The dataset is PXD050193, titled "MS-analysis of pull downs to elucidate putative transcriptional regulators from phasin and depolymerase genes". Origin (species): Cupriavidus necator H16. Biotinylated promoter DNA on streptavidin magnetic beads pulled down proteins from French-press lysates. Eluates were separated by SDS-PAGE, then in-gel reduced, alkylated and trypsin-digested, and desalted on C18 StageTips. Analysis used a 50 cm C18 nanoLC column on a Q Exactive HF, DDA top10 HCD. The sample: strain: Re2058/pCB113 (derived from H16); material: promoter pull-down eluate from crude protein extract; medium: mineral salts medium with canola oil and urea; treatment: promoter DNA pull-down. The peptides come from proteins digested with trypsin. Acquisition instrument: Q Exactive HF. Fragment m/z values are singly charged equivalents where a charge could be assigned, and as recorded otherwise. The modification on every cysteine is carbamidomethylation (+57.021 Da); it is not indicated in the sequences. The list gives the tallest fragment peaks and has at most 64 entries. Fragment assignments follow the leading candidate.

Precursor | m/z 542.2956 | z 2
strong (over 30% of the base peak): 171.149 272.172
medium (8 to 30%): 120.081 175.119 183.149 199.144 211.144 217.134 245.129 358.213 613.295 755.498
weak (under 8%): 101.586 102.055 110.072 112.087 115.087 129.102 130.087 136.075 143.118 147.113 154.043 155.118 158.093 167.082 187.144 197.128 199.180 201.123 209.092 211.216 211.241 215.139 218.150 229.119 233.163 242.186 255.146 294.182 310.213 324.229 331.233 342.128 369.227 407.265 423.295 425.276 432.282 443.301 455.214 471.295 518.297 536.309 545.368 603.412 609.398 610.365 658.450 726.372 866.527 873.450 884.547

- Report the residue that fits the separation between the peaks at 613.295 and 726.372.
  The spacing of 113.077 matches leucine or isoleucine (L/I), whose residue mass is 113.084.

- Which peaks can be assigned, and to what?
  175.119 is y1, 272.172 is y2, 613.295 is y5, 726.372 is y6, 873.450 is y7, 211.144 is b2, 358.213 is b3, 471.295 is b4, 158.093 is y1-NH3, 255.146 is y2-NH3, 183.149 is a2, 443.301 is a4, 217.134 is int PF-CO, 245.129 is int PF, 342.128 is int PED, 455.214 is int IPED, 102.055 is immonium E, 112.087 is immonium R-NH3, 120.081 is immonium F

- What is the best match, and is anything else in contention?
  LPFIPEDPR
Confidence in the match: near certain, 99%